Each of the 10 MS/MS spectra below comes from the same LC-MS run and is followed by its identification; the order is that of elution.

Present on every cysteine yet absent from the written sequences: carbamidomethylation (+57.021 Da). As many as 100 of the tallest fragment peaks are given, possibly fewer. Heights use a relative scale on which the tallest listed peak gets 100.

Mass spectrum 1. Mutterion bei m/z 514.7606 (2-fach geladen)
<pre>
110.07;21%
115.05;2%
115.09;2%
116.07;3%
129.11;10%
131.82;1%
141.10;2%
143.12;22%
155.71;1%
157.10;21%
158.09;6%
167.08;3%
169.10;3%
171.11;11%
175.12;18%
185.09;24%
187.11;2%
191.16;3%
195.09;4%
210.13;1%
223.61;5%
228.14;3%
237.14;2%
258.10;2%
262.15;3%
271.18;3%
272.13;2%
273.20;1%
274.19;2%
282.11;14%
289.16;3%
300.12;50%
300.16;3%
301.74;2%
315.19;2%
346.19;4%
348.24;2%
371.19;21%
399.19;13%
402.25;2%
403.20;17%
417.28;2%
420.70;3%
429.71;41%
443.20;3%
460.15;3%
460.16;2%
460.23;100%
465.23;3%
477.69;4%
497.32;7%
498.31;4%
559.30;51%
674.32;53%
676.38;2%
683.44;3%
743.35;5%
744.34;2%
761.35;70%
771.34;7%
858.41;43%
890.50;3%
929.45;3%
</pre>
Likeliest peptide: VAPSDVGGGGGR
Assignment confidence: 99%
Matched intensity: 80%
Backbone bonds with an ion: 10 of 11
Protein: Contactin-1 (CNTN1, Q12860)
Organism: Homo sapiens
Peaks accounted for: 115.05 -> int GG, 141.10 -> int AP-CO, 143.12 -> a2, 157.10 -> int VG, 158.09 -> y1-NH3, 167.08 -> int PS-H2O, 169.10 -> int AP, 171.11 -> b2, 175.12 -> y1, 185.09 -> int PS, 272.13 -> y3-NH3, 282.11 -> int PSD-H2O, 289.16 -> y3, 300.12 -> int PSD, 346.19 -> y4, 399.19 -> int PSDV, 403.20 -> y5, 420.70 -> y10-H2O++, 429.71 -> y10++, 443.20 -> y6-NH3, 460.23 -> y6, 465.23 -> y11++, 559.30 -> y7, 674.32 -> y8, 761.35 -> y9, 858.41 -> y10, 929.45 -> y11

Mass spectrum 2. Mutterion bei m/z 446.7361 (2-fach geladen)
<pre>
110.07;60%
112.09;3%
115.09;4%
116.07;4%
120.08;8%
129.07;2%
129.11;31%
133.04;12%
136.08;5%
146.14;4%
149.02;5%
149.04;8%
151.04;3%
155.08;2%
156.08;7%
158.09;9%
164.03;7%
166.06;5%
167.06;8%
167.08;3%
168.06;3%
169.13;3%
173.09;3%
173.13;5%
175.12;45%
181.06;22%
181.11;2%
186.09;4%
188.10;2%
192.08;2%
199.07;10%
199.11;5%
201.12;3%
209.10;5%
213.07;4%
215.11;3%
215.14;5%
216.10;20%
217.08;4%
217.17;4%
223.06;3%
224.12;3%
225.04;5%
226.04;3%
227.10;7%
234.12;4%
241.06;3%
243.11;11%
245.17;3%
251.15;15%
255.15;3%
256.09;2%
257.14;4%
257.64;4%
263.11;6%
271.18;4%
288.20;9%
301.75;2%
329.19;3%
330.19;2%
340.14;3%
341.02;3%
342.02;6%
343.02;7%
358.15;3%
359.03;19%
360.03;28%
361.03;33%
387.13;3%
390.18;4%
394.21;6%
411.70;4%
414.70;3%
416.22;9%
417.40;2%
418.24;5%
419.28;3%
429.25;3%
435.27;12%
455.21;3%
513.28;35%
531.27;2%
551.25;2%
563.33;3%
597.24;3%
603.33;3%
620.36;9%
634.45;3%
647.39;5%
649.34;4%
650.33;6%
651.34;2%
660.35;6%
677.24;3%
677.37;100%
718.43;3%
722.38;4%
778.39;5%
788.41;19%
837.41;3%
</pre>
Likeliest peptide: SQGGQFLR
Assignment confidence: 99%
Matched intensity: 35%
Backbone bonds with an ion: 6 of 7
Protein: Palmitoyl-protein thioesterase 1 (PPT1, P50897)
Organism: Homo sapiens
Peaks accounted for: 112.09 -> immonium R-NH3, 120.08 -> immonium F, 158.09 -> y1-NH3, 175.12 -> y1, 188.10 -> a2, 199.07 -> b2-NH3, 216.10 -> b2, 243.11 -> int QGG, 256.09 -> b3-NH3, 271.18 -> y2-NH3, 288.20 -> y2, 390.18 -> int GGQF, 418.24 -> y3-NH3, 435.27 -> y3, 563.33 -> y4, 603.33 -> y5-NH3, 620.36 -> y5, 660.35 -> y6-NH3, 677.37 -> y6, 788.41 -> y7-NH3

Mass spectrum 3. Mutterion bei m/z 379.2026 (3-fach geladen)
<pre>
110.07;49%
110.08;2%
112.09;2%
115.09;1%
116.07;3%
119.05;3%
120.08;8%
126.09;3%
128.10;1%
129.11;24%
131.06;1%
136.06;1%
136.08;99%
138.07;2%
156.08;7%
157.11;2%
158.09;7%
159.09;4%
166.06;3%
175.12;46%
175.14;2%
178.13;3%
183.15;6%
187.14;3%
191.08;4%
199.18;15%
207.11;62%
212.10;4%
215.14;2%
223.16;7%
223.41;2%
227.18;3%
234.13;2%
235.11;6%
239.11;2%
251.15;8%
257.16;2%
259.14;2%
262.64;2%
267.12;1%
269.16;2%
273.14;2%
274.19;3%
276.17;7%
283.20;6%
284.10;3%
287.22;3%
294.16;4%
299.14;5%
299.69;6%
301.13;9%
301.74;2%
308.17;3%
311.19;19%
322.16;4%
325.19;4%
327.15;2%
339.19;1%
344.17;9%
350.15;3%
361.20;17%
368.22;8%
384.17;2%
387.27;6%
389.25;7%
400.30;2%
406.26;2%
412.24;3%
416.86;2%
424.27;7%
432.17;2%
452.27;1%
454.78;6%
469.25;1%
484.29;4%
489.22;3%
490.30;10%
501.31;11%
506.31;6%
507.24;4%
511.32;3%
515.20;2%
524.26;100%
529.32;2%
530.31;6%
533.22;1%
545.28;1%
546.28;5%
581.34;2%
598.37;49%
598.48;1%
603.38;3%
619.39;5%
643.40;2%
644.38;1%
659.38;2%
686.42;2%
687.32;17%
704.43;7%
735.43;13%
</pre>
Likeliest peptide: MYHTITLTR
Assignment confidence: 99%
Matched intensity: 30%
Backbone bonds with an ion: 6 of 8
Peaks accounted for: 110.07 -> immonium H, 112.09 -> immonium R-NH3, 136.08 -> immonium Y, 157.11 -> y1-H2O, 158.09 -> y1-NH3, 175.12 -> y1, 259.14 -> y2-NH3, 267.12 -> b4++, 276.17 -> y2, 389.25 -> y3, 412.24 -> y7-H2O++, 432.17 -> b3, 490.30 -> y4, 515.20 -> b4-H2O, 533.22 -> b4, 603.38 -> y5, 686.42 -> y6-H2O, 704.43 -> y6

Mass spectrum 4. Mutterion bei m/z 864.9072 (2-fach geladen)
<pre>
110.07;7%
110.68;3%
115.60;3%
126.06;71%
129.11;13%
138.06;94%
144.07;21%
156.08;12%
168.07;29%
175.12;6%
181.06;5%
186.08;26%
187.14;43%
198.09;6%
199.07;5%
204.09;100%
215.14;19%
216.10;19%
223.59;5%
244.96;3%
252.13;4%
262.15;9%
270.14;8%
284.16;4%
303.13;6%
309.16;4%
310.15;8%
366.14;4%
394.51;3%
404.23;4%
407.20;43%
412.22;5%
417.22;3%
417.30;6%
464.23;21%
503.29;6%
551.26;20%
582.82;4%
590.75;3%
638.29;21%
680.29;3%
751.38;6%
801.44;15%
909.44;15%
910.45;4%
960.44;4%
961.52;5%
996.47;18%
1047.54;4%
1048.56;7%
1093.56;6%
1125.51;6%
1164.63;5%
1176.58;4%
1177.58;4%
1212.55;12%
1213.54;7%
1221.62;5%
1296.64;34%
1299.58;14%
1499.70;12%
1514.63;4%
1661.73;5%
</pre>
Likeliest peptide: TLSQSSESGTLSSGPPGH
Assignment confidence: 99%
Matched intensity: 35%
Backbone bonds with an ion: 13 of 17
Protein: Protein NDRG2 (NDRG2, Q9UN36)
Organism: Homo sapiens
Peaks accounted for: 110.07 -> immonium H, 156.08 -> y1, 187.14 -> a2, 215.14 -> b2, 252.13 -> int GPP, 284.16 -> b3-H2O, 303.13 -> int SQS, 309.16 -> int GPPG, 310.15 -> y3, 407.20 -> y4, 412.22 -> b4-H2O, 464.23 -> y5, 551.26 -> y6, 638.29 -> y7, 751.38 -> y8, 909.44 -> y10, 960.44 -> b10-H2O, 996.47 -> y11, 1125.51 -> y12, 1212.55 -> y13, 1299.58 -> y14, 1499.70 -> b16-NH3

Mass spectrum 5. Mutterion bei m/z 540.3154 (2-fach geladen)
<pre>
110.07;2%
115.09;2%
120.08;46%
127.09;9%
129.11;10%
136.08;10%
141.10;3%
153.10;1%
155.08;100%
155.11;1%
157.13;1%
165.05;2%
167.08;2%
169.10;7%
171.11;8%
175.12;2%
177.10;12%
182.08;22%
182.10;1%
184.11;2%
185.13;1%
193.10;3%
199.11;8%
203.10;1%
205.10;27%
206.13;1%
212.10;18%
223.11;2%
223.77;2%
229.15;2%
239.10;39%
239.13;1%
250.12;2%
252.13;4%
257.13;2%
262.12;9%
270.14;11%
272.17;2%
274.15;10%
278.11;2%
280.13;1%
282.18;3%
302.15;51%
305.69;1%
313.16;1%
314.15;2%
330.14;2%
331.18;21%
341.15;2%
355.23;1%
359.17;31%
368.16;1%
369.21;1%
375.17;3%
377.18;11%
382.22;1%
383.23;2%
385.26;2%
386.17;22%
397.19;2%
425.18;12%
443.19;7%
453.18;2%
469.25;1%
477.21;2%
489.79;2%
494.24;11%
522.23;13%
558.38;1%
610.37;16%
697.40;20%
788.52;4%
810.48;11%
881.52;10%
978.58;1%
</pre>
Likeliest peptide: TPALSPQRPL
Assignment confidence: 90%
Matched intensity: 15%
Backbone bonds with an ion: 7 of 9
Protein: Synapsin-2 (SYN2, Q92777)
Organism: Homo sapiens
Peaks accounted for: 171.11 -> a2, 199.11 -> b2, 229.15 -> y2, 252.13 -> b3-H2O, 270.14 -> b3, 305.69 -> y5++, 355.23 -> a4, 383.23 -> b4, 385.26 -> y3, 489.79 -> y9++, 610.37 -> y5, 697.40 -> y6, 810.48 -> y7, 881.52 -> y8, 978.58 -> y9

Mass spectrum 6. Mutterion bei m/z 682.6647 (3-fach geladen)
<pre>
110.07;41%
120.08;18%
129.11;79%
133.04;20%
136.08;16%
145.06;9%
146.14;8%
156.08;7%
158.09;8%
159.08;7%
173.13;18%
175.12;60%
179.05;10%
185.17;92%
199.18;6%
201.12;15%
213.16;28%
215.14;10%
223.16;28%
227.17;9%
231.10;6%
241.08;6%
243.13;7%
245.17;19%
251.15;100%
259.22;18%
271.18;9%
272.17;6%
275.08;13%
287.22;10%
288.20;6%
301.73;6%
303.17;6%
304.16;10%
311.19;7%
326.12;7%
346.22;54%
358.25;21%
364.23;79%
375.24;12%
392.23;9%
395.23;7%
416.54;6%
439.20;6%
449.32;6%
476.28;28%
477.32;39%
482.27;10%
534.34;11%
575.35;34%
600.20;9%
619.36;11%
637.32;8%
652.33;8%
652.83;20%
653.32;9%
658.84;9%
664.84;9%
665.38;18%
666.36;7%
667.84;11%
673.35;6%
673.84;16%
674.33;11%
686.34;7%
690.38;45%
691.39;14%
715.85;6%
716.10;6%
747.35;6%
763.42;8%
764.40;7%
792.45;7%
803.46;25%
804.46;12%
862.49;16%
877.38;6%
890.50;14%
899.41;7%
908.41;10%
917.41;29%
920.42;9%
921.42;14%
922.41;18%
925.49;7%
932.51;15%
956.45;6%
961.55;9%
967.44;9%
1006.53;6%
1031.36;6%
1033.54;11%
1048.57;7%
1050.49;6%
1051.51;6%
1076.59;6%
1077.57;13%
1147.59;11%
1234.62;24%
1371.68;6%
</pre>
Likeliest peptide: IVCNMGHSNTEIDVTSLR
Assignment confidence: 99%
Matched intensity: 33%
Backbone bonds with an ion: 13 of 17
Protein: S-adenosylhomocysteine hydrolase-like protein 1 (AHCYL1, O43865)
Organism: Homo sapiens
Peaks accounted for: 110.07 -> immonium H, 133.04 -> immonium C(cam), 158.09 -> y1-NH3, 175.12 -> y1, 185.17 -> a2, 213.16 -> b2, 271.18 -> y2-NH3, 288.20 -> y2, 375.24 -> y3, 476.28 -> y4, 575.35 -> y5, 673.35 -> y6-NH3, 686.34 -> y12++, 690.38 -> y6, 803.46 -> y7, 908.41 -> y16-H2O++, 917.41 -> y16++, 932.51 -> y8, 1033.54 -> y9, 1147.59 -> y10, 1234.62 -> y11, 1371.68 -> y12

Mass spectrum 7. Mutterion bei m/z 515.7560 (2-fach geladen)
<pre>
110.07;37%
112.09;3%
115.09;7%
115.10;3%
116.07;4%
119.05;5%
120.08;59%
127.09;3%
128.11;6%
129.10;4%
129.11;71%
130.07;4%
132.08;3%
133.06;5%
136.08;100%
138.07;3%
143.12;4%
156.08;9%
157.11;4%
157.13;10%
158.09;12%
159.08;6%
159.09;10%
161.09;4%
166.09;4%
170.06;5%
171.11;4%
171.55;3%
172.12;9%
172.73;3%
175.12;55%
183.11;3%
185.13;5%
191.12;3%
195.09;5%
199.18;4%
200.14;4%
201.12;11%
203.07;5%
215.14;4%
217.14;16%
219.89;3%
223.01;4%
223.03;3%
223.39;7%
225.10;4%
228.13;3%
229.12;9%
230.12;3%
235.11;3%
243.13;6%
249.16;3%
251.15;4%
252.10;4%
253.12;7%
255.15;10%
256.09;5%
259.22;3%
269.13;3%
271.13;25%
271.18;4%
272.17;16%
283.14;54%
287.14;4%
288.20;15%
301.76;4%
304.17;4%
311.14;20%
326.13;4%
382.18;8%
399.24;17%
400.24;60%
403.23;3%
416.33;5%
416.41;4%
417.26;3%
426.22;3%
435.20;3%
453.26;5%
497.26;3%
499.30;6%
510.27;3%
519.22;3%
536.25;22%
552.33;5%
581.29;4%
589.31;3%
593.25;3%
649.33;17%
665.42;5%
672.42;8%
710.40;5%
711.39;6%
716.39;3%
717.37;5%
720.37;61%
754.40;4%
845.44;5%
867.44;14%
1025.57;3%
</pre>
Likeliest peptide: YFAITMER
Assignment confidence: 99%
Matched intensity: 44%
Backbone bonds with an ion: 7 of 7
Protein: Succinate--CoA ligase [ADP-forming] subunit beta, mitochondrial (SUCLA2, Q9P2R7)
Organism: Homo sapiens
Peaks accounted for: 112.09 -> immonium R-NH3, 120.08 -> immonium F, 136.08 -> immonium Y, 157.11 -> y1-H2O, 157.13 -> int AI-CO, 158.09 -> y1-NH3, 175.12 -> y1, 185.13 -> int AI, 215.14 -> int IT, 283.14 -> a2, 287.14 -> y2-NH3, 304.17 -> y2, 311.14 -> b2, 382.18 -> b3, 435.20 -> y3, 519.22 -> y4-NH3, 536.25 -> y4, 649.33 -> y5, 720.37 -> y6, 867.44 -> y7

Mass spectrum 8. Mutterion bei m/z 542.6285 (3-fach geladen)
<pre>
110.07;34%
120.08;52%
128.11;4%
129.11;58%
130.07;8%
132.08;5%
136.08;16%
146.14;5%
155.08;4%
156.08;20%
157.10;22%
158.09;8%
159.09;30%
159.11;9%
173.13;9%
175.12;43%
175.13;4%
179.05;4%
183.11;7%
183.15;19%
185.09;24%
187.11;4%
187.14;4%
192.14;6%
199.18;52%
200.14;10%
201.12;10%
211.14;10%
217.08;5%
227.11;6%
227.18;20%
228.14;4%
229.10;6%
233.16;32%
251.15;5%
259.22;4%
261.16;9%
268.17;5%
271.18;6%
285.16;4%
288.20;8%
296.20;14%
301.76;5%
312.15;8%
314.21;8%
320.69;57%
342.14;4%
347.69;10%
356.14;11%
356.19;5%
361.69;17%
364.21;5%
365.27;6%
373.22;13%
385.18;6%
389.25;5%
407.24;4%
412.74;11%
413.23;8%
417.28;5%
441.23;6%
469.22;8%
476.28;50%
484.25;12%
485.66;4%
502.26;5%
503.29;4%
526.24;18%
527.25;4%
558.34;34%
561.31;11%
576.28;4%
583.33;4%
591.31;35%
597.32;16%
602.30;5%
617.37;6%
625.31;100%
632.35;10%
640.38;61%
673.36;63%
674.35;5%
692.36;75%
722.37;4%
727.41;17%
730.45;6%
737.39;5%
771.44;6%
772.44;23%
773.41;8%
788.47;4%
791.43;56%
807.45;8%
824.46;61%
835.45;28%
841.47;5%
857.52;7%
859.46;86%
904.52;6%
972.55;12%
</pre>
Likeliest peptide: M(+15.99)AHLGVPIVTDSTLR
Assignment confidence: 95%
Not ruled out: MAH(+15.99)LGVPIVTDSTLR - 5%
Same sequence; the site is what is uncertain.
Matched intensity: 35%
Backbone bonds with an ion: 12 of 14
Protein: Syntaxin-binding protein 1 (STXBP1, P61764)
Organism: Homo sapiens
Peaks accounted for (top candidate): 110.07 -> immonium H, 155.08 -> b2-CH4SO, 158.09 -> y1-NH3, 175.12 -> y1, 271.18 -> y2-NH3, 288.20 -> y2, 296.20 -> int IVT-H2O, 314.21 -> int IVT, 356.14 -> b3, 361.69 -> b7++, 389.25 -> y3, 407.24 -> int HLGV, 441.23 -> a4, 469.22 -> b4, 476.28 -> y4, 526.24 -> b5, 561.31 -> b6-CH4SO, 591.31 -> y5, 597.32 -> a6, 625.31 -> b6, 674.35 -> y6-H2O, 692.36 -> y6, 722.37 -> b7, 773.41 -> y7-H2O, 791.43 -> y7, 807.45 -> a8, 835.45 -> b8, 904.52 -> y8

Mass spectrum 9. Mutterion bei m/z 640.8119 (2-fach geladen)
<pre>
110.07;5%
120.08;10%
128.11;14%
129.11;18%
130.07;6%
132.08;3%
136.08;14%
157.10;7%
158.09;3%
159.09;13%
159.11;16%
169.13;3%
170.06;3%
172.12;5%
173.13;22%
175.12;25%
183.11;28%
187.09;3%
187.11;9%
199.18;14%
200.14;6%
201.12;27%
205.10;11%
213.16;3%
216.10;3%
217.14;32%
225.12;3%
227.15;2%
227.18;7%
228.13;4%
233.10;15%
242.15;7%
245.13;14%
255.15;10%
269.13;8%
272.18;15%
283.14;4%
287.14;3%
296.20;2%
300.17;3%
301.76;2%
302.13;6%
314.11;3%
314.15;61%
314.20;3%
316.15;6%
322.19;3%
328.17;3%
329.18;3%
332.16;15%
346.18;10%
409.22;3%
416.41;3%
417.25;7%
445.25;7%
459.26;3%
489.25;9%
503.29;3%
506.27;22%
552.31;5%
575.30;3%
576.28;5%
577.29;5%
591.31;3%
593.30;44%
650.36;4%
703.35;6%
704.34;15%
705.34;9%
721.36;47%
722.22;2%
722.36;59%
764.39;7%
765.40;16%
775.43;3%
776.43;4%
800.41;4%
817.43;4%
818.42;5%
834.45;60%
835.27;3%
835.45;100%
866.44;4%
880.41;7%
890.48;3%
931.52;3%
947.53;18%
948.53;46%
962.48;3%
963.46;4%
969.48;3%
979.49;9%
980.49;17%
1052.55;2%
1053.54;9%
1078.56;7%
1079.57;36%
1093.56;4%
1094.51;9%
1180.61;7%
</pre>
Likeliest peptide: SVDVDDFINTR
Assignment confidence: 85%
Not ruled out: something unlisted - 15%
Matched intensity: 10%
Backbone bonds with an ion: 7 of 10
Protein: Cadherin-11 (CDH11, P55287)
Organism: Homo sapiens
Peaks accounted for: 120.08 -> immonium F, 158.09 -> y1-NH3, 159.11 -> a2, 175.12 -> y1, 187.11 -> b2, 302.13 -> b3, 503.29 -> y4, 650.36 -> y5, 765.40 -> y6, 880.41 -> y7, 979.49 -> y8, 1094.51 -> y9

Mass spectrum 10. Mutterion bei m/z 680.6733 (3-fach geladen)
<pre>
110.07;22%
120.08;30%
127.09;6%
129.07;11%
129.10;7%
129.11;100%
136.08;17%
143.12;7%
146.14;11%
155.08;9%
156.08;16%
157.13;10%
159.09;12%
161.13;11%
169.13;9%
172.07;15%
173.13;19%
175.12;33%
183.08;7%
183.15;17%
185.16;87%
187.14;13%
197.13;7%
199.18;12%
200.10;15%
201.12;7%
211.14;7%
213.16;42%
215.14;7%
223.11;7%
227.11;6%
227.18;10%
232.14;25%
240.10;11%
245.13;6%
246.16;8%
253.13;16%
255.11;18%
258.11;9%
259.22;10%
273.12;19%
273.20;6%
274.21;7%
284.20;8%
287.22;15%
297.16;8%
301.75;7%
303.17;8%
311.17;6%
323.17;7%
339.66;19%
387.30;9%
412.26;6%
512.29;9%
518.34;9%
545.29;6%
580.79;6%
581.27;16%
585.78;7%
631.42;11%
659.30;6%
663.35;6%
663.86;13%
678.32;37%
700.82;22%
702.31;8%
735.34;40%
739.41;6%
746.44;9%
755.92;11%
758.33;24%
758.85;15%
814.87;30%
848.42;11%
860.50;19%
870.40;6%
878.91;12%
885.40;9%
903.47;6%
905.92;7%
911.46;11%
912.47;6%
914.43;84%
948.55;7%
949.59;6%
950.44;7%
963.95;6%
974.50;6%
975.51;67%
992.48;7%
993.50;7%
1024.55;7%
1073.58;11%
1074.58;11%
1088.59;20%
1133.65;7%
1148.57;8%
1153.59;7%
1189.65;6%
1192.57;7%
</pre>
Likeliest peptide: LVAQLDTEGVGSLGPGYEGR, carrying a sodium ion in place of a proton (+21.982 Da) at an undetermined site
Assignment confidence: 90%
Protein: Immunoglobulin superfamily member 8 (IGSF8, Q969P0)
Organism: Homo sapiens
Peaks accounted for: 136.08 -> immonium Y, 175.12 -> y1, 185.16 -> a2, 213.16 -> b2, 232.14 -> y2, 284.20 -> b3, 339.66 -> y6++, 412.26 -> b4, 581.27 -> y5, 678.32 -> y6, 700.82 -> y14++, 735.34 -> y7, 758.33 -> y15++, 814.87 -> y16++, 848.42 -> y8, 870.40 -> y17-NH3++, 878.91 -> y17++, 905.92 -> y18-NH3++, 914.43 -> y18++, 963.95 -> y19++, 992.48 -> y10, 1148.57 -> y12, 1192.57 -> b12

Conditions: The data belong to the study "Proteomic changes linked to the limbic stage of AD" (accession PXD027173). Sampled organism(s): Homo sapiens. Experimental condition: material: brain tissue, entorhinal cortex; clinical group: Alzheimer's disease (Braak stage III-IV); extract: NAS-d3 chemical acetylation, unenriched peptides (global proteome and acetylome). The proteins were cleaved with trypsin. Mass spectrometer Q Exactive HF, fragmentation HCD.